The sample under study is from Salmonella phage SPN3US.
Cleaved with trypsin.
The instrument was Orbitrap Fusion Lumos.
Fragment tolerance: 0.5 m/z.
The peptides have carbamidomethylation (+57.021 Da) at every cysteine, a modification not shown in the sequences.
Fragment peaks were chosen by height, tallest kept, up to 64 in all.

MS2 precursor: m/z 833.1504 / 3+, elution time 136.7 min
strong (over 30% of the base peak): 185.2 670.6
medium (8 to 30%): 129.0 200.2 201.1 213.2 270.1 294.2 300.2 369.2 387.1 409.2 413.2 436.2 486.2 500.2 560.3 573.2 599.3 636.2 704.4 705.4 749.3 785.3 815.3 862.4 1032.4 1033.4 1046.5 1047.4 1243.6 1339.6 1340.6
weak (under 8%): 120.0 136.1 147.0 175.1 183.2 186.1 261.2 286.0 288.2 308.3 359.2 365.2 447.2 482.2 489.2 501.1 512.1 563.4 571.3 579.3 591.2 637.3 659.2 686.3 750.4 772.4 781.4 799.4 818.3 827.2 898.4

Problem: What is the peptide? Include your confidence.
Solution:
  IVSSLVADIIM[Oxidation]PPLGLLIGGIDFK | 99%

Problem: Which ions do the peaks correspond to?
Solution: 120.0 F immonium, 129.0 y(1)-H2O, 147.0 y(1), 185.2 a(2), 213.2 b(2), 294.2 y(2), 300.2 b(3) or b(6)²⁺, 359.2 a(4), 369.2 b(4)-H2O, 387.1 b(4), 409.2 y(3), 482.2 b(5)-H2O, 500.2 b(5), 571.3 a(6), 573.2 y(11)²⁺, 579.3 y(5), 599.3 b(6), 636.2 y(6), 637.3 y(6) M+1, 670.6 y(13)²⁺, 749.3 y(7), 750.4 y(7) M+1, 785.3 b(8), 818.3 b(16)²⁺, 827.2 p-H2O³⁺, 862.4 y(8), 898.4 b(9), 1032.4 y(10), 1033.4 y(10) M+1, 1339.6 y(13), 1340.6 y(13) M+1